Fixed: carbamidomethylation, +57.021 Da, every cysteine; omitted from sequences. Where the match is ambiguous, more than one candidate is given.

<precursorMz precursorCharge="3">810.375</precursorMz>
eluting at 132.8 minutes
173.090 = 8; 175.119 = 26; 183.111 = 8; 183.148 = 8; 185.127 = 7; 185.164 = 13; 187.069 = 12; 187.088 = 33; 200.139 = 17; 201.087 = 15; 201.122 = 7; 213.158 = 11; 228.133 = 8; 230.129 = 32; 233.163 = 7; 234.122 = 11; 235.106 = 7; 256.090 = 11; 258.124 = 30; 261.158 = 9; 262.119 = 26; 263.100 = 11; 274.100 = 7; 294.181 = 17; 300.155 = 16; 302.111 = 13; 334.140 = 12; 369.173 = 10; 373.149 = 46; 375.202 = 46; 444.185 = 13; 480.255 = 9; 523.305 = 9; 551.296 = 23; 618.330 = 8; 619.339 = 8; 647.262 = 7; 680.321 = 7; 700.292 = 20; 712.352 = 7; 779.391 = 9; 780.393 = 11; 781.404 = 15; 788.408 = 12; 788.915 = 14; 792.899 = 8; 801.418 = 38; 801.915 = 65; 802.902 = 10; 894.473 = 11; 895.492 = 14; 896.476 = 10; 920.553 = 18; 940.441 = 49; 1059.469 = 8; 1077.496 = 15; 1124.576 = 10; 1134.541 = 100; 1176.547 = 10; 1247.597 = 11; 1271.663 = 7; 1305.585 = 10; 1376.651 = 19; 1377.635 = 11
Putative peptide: AWDALFDAYAEVHPYEAGEFK [0.99]
Formula: C115H153N25O34
Monoisotopic mass: 2428.1012 Da
Cleavages seen: 10 of 20
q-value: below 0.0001
Protein: Transketolase (cbbT2, Q1LJ23)
Location: 299-319
Precursor neutral mass: 2428.103 Da
Order not shown by the fragments: A1-W2, L5-Y9, P14-Y15, E16-E19, F20-K21
Fragment matches:
y8 940.441
b3 373.149
a2 230.129
b2 258.124
y12 1376.651
y2 294.181
internal-DAL 300.155
y9 1077.496
b4 444.185
internal-FDA 334.140
y10 1176.547
y11 1305.585
y9-18 1059.469
y6 680.321
internal-PYEAGE 647.262

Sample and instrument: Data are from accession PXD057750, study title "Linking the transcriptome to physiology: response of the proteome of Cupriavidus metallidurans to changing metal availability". The specimen is from Cupriavidus metallidurans CH34. Experimental condition: medium: Tris-buffered mineral salt medium with sodium gluconate. The enzyme used for digestion was trypsin. These are HCD spectra acquired on Orbitrap Exploris 480.